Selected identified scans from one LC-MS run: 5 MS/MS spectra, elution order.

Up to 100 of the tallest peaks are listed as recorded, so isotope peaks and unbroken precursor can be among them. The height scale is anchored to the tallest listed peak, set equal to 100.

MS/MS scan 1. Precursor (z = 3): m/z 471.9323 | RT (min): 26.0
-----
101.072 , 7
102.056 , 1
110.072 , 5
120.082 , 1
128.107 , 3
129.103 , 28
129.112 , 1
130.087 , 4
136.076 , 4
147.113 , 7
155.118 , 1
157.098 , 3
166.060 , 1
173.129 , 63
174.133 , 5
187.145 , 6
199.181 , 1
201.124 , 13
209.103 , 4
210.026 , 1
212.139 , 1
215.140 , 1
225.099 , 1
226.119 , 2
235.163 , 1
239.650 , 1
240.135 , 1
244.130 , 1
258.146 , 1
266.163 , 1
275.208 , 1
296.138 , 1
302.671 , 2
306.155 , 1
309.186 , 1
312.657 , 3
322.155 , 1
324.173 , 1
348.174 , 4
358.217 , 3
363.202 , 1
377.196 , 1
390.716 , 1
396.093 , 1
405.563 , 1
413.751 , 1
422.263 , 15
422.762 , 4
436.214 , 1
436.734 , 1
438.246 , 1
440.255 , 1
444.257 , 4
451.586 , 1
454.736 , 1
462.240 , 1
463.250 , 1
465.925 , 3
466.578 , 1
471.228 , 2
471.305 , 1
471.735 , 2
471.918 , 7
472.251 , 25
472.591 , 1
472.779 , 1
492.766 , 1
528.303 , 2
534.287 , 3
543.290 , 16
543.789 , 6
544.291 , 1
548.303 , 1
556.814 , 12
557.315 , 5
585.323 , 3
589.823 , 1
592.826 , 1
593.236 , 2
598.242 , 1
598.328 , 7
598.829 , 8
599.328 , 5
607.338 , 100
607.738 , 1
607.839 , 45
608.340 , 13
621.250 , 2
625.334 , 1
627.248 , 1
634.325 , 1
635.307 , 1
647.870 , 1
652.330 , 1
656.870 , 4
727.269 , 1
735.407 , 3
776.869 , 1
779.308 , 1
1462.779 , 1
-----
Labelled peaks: 147.11 = y1 +K; 173.13 = y3++ +VV; 422.26 = y7++; 528.30 = y9++ +PD; 556.81 = y10++ +G; 607.34 = y11++ +T; 656.87 = y12++ +V; 201.12 = b2 +TV; 129.10 = y1-H2O; 130.09 = y1-NH3; 413.75 = y7-NH3++; 548.30 = y10-NH3++; 598.33 = y11-H2O++; 598.83 = y11-NH3++; 647.87 = y12-H2O++; 462.24 = b9-NH3++; 625.33 = b12-H2O++; 465.93 = precursor-H2O+++; 240.14 = internal VTG-H2O; 258.15 = internal VTG; 102.06 = immonium E; 422.76 = y7++ M+1; 557.32 = y10++ M+1; 599.33 = y11-NH3++ M+1; 607.84 = y11++ M+1; 608.34 = y11++ M+2
Putative IDs:
1. TVTGPDGRREVVK, probability 99%

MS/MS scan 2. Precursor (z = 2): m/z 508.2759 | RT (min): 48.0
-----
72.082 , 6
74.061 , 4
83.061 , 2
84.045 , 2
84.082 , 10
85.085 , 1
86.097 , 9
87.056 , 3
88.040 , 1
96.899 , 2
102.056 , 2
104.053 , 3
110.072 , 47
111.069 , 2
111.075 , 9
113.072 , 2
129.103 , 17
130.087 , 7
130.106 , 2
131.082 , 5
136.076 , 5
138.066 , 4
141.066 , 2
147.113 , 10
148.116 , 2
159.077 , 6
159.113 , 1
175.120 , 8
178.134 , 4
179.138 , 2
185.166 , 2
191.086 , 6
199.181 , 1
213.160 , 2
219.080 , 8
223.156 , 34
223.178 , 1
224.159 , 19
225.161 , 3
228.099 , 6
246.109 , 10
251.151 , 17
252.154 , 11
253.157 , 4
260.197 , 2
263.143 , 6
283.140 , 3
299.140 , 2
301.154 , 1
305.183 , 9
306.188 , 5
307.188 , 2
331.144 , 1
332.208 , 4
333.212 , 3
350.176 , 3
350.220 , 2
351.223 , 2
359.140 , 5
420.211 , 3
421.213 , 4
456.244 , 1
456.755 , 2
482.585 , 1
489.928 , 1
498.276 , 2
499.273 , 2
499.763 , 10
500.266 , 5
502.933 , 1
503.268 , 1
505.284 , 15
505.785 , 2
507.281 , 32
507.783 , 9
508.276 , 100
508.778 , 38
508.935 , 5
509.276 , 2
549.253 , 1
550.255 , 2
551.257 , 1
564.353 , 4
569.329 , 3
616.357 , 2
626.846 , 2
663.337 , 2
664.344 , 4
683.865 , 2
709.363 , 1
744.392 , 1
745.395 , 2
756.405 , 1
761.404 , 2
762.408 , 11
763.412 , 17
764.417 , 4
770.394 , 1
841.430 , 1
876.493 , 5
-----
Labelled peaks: 175.12 = y1 +R; 503.27 = y4 +WAA; 616.36 = y5 +L; 745.40 = y6 +E; 350.18 = b5++; 770.39 = b6 +A; 841.43 = b7 +A; 421.21 = b7++; 499.76 = precursor-NH3++; 508.28 = precursor++; 84.05 = immonium E-H2O; 86.10 = immonium L/I; 87.06 = immonium N; 102.06 = immonium E; 500.27 = precursor-NH3++ M+1; 508.78 = precursor++ M+1; 509.28 = precursor++ M+2
Putative IDs:
1. RNELWAAR, probability 90%

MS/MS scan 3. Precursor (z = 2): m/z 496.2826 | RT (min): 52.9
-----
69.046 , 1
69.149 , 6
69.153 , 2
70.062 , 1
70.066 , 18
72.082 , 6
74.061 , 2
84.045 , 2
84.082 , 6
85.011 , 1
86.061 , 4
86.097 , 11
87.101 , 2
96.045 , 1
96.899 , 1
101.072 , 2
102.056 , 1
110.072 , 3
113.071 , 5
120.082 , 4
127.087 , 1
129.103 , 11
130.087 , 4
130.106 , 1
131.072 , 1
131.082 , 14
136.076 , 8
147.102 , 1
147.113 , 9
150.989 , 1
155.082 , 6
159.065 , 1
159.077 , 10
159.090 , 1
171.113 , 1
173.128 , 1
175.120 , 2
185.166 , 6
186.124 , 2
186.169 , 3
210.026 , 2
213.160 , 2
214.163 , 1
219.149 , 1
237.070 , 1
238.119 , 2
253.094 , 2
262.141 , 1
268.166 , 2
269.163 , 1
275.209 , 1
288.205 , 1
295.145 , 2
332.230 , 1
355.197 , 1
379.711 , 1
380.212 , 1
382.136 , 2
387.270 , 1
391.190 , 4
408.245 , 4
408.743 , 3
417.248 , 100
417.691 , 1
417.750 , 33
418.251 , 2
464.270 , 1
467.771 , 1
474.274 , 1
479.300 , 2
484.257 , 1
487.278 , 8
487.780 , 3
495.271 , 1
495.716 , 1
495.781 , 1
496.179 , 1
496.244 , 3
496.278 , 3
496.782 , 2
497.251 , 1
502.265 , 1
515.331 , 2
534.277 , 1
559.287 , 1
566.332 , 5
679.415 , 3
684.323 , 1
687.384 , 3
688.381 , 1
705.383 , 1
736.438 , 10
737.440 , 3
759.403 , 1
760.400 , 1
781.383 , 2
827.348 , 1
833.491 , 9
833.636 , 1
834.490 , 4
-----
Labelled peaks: 147.11 = y1 +K; 275.21 = y2 +K; 332.23 = y3 +G; 479.30 = y4 +F; 566.33 = y5 +S; 679.42 = y6 +L; 736.44 = y7 +G; 833.49 = y8 +P; 417.25 = y8++; 467.77 = y9++ +T; 159.08 = b2 +GT; 129.10 = y1-H2O; 130.09 = y1-NH3; 408.25 = y8-H2O++; 238.12 = b3-H2O; 131.08 = a2; 487.28 = precursor-H2O++; 127.09 = internal PG-CO; 155.08 = internal PG; 171.11 = internal GL; 186.12 = internal GK; 268.17 = internal PGL; 355.20 = internal PGLS; 502.27 = internal PGLSF; 559.29 = internal PGLSFG; 70.07 = immonium P; 74.06 = immonium T; 84.08 = immonium K-NH3; 86.10 = immonium L/I; 120.08 = immonium F; 87.10 = immonium L/I M+1; 130.11 = y1-H2O M+1; 408.74 = y8-H2O++ M+1; 417.75 = y8++ M+1; 418.25 = y8++ M+2; 487.78 = precursor-H2O++ M+1; 737.44 = y7 M+1; 834.49 = y8 M+1
Putative IDs:
1. GTPGLSFGKK, probability 99%

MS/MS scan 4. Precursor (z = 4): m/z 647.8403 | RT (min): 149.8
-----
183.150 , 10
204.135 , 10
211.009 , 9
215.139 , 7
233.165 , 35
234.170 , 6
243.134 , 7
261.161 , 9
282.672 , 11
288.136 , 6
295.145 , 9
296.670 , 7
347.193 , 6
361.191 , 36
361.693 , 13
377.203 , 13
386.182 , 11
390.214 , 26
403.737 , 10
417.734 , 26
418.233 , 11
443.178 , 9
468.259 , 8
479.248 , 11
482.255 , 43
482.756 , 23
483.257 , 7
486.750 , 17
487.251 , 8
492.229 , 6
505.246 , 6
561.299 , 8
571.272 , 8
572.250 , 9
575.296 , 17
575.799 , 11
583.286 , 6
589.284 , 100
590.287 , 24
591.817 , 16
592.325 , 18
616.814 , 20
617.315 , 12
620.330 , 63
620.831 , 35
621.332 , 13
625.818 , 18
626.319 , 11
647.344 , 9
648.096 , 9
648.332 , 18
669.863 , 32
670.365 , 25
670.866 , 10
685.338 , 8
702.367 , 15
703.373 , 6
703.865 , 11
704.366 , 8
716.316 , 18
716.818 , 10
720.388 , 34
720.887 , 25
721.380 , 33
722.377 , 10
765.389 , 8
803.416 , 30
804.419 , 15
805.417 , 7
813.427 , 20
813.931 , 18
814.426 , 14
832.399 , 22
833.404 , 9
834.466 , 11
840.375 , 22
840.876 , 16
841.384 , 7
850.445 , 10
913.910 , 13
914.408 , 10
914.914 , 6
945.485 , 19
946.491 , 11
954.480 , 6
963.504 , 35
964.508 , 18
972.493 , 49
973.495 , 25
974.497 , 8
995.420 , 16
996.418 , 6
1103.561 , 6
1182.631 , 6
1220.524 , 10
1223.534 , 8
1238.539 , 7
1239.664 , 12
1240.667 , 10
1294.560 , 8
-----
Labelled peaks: 204.14 = y2 +GK; 390.21 = y3 +W; 505.25 = y4 +D; 972.49 = y8; 486.75 = y8++; 1182.63 = y10 +PI; 591.82 = y10++; 620.33 = y11++ +G; 669.86 = y12++ +V; 720.39 = y13++ +T; 813.43 = y14++ +W; 479.25 = b4; 296.67 = b5++ +L; 721.38 = b6 +E; 361.19 = b6++; 834.47 = b7 +L; 417.73 = b7++; 963.50 = b8 +E; 482.26 = b8++; 575.30 = b9++ +W; 625.82 = b10++ +T; 703.87 = b12++ +VG; 954.48 = y8-H2O; 945.49 = b8-H2O; 616.81 = b10-H2O++; 215.14 = internal LE-CO; 243.13 = internal LE; 288.14 = internal WT; 468.26 = internal PVRD; 583.29 = internal PVRDD; 361.69 = b6++ M+1; 418.23 = b7++ M+1; 482.76 = b8++ M+1; 483.26 = b8++ M+2; 487.25 = y8++ M+1; 575.80 = b9++ M+1; 617.32 = b10-H2O++ M+1; 620.83 = y11++ M+1; 621.33 = y11++ M+2; 626.32 = b10++ M+1; 670.37 = y12++ M+1; 670.87 = y12++ M+2; 704.37 = b12++ M+1; 720.89 = y13++ M+1; 722.38 = b6 M+1; 813.93 = y14++ M+1; 814.43 = y14++ M+2; 946.49 = b8-H2O M+1; 964.51 = b8 M+1; 973.50 = y8 M+1; 974.50 = y8 M+2
Putative IDs:
1. GQRHLELEWTVGPIPVRDDWGK, probability 99%

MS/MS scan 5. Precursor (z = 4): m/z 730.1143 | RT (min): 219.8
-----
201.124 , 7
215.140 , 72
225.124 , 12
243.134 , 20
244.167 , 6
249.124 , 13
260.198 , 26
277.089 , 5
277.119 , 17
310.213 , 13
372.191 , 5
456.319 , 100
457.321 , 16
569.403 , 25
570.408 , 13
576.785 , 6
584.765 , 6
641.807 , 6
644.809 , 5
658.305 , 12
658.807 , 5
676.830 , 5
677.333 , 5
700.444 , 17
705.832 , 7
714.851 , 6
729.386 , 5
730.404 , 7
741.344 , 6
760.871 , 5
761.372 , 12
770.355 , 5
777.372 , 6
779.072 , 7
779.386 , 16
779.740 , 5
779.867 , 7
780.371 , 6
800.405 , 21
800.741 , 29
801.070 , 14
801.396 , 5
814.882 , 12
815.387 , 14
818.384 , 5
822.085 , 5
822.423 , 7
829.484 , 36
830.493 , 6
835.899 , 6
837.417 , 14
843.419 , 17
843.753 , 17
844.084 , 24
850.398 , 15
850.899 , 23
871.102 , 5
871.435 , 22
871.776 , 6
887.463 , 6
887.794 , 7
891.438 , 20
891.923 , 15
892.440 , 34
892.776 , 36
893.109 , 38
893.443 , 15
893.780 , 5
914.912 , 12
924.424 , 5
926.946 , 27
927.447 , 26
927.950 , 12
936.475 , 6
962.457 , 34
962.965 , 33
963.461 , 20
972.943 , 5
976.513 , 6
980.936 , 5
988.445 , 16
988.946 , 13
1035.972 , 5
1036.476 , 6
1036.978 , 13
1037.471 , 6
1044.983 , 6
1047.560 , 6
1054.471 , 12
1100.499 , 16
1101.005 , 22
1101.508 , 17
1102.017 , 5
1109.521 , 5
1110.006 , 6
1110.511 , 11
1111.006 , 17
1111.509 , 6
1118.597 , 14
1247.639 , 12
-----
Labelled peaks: 260.20 = y2 +LK; 456.32 = y4 +PV; 569.40 = y5 +I; 700.44 = y6 +M; 829.48 = y7 +E; 976.51 = y8 +M(ox); 1047.56 = y9 +A; 1118.60 = y10 +A; 1247.64 = y11 +E; 800.41 = y21+++; 843.42 = y22+++ +E; 892.44 = y23+++ +F; 243.13 = b2 +EL; 835.90 = b14++; 1044.98 = b18++; 225.12 = b2-H2O; 372.19 = b3-H2O; 644.81 = b11-NH3++; 770.36 = b13-H2O++; 926.95 = b16-H2O++; 962.46 = b17-H2O++; 1035.97 = b18-H2O++; 1100.50 = b19-H2O++; 215.14 = a2; 201.12 = internal IS; 249.12 = internal FE-CO; 277.12 = internal FE; 310.21 = internal IPV; 457.32 = y4 M+1; 570.41 = y5 M+1; 800.74 = y21+++ M+1; 801.07 = y21+++ M+2; 830.49 = y7 M+1; 843.75 = y22+++ M+1; 844.08 = y22+++ M+2; 892.78 = y23+++ M+1; 893.11 = y23+++ M+2; 893.44 = y23+++ M+3; 927.45 = b16-H2O++ M+1; 927.95 = b16-H2O++ M+2; 962.97 = b17-H2O++ M+1; 963.46 = b17-H2O++ M+2; 1036.48 = b18-H2O++ M+1; 1036.98 = b18-H2O++ M+2; 1037.47 = b18-H2O++ M+3; 1101.01 = b19-H2O++ M+1; 1101.51 = b19-H2O++ M+2; 1102.02 = b19-H2O++ M+3
Putative IDs:
1. ELFESDLDRISDHLEAAM(ox)EMIPVLK, probability 99%

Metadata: The sample was taken from Mus musculus. The sample: material: primary hepatocytes; genotype: liver-specific Cluh knockout. Enzymatic digestion was performed using trypsin. The measurements used Q Exactive as the mass spectrometer and HCD for fragmentation.